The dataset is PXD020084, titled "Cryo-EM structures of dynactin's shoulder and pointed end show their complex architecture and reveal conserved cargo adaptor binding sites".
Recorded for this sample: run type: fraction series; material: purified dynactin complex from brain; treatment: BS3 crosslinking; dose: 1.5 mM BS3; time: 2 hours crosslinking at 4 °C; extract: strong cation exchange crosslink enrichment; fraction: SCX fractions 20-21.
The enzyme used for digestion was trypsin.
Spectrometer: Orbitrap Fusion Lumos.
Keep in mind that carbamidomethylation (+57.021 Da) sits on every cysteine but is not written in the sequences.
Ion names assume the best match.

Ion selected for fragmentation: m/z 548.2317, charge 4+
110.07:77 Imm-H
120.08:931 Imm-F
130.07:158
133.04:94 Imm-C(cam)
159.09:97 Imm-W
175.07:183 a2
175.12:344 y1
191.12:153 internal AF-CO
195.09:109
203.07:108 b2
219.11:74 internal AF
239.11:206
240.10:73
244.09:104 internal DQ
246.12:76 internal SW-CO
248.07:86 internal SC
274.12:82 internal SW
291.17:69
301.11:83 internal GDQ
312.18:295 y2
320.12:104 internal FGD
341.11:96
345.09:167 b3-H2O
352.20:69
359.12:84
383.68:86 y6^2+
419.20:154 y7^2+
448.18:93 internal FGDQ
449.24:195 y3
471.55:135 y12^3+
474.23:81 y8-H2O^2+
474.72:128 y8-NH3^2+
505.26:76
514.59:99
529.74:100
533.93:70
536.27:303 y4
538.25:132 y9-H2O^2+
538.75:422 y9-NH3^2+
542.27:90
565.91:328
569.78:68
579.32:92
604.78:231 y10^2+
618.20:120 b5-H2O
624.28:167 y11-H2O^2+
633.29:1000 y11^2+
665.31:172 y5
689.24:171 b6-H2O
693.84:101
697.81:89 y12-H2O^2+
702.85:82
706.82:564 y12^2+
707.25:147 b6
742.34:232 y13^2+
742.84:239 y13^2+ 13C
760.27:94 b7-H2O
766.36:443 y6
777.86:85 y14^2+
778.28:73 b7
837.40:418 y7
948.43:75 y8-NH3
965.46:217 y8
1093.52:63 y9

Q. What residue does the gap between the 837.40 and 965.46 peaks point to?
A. A gap of 128.06 fits glutamine (Q), residue mass 128.06.

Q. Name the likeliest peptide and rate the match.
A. DSCSWAAFGDQQATESHHR - 99%

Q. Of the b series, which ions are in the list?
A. b2, b6 and b7.

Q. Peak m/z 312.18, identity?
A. m/z 312.18 represents y2, namely the last 2 residues (HR), charge 1+.

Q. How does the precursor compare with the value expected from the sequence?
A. With a calculated m/z of 548.2318, the error comes to -0.2 ppm.

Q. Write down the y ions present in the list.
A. y1, y2, y3, y4, y5, y6, y7, y8, y9, y10, y11, y12, y13 and y14.